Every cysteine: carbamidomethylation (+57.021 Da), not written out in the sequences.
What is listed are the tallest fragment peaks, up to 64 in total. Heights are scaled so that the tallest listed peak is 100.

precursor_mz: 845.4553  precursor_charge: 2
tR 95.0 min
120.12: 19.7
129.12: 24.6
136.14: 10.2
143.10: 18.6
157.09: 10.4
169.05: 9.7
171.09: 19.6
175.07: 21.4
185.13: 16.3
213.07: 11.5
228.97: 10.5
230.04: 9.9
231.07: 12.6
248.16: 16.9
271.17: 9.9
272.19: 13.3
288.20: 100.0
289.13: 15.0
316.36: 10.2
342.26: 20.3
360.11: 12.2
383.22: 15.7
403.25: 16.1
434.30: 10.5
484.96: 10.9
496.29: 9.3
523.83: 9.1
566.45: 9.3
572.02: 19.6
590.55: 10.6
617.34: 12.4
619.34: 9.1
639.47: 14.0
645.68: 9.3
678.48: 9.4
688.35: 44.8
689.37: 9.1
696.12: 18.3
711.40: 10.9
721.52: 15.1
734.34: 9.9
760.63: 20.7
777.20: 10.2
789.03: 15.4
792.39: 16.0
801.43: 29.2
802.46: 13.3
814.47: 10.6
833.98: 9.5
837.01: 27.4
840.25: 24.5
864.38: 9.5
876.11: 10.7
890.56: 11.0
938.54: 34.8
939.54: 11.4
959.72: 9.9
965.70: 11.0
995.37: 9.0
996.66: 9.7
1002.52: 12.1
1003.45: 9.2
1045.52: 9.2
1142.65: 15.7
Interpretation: AVETFGFHLATLDLR (99%)
Calculated mass: 1688.8886 Da | Mass error: +4.4 ppm | Precursor neutral mass: 1688.896 Da | Order not shown by the fragments: A1-V2, E3-F5, G6-F7, T11-L12
Annotated peaks: y1 at 175.07 | y2 at 288.20 | y3 at 403.25 | y5 at 617.34 | y6 at 688.35 | y7 at 801.43 | y8 at 938.54 | y10 at 1142.65 | y10(2+) at 572.02 | y13(2+) at 760.63 | b2 at 171.09 | b9 at 1002.52 | y1-18 at 157.09 | y2-17 at 271.17 | b4-18 at 383.22 | b7-18 at 734.34 | a2 at 143.10 | a3 at 272.19 | a10 at 1045.52 | imm(F) at 120.12 | y6 iso1 at 689.37 | y7 iso1 at 802.46 | y8 iso1 at 939.54 | b9 iso1 at 1003.45

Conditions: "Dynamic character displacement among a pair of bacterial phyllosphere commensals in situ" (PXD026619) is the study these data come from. Species in the dataset: Rhizobium sp. Leaf68 and Sphingomonas sp. Leaf257. Protein digestion was performed with trypsin. Data were collected with HCD fragmentation on Orbitrap Fusion. Expect fragment mass errors of up to 0.5 m/z.